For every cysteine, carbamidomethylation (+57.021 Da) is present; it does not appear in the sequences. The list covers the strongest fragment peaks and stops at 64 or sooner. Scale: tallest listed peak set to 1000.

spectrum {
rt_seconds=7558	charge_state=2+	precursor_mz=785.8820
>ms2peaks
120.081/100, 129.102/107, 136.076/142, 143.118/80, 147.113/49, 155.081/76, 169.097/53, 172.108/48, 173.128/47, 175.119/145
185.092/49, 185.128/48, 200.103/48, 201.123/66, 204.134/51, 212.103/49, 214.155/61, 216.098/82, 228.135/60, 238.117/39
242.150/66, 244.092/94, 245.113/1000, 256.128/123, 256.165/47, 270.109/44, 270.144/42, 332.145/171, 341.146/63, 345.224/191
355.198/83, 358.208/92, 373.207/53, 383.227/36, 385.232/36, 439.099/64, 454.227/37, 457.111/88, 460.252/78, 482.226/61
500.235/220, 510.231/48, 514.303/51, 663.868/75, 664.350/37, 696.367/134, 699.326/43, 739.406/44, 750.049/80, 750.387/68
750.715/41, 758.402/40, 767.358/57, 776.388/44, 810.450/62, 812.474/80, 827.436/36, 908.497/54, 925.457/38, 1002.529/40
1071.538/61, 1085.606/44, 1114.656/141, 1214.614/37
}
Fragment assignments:
245.11,y2+
332.15,y3+
500.24,y5+
373.21,b4+
1071.54,b11+
482.23,y5-H2O+
155.08,b2-H2O+
256.13,b3-H2O+
355.20,b4-H2O+
925.46,b10-H2O+
Putative peptide: ATTVVDGLEGQPASPE
P(correct): 85%
Modified residues: none | Molecular formula: C66H107N17O27 | Precursor neutral mass: 1569.749 Da | Order taken from the database: A1-V4, V5-Q11, P12-A13, P15-E16

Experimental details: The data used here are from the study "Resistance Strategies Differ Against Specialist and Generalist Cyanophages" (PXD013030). Sample conditions: organism: Synechococcus; treatment: cyanophage infection. The protein sample was treated with trypsin for digestion. Run on Q Exactive, fragmented with HCD.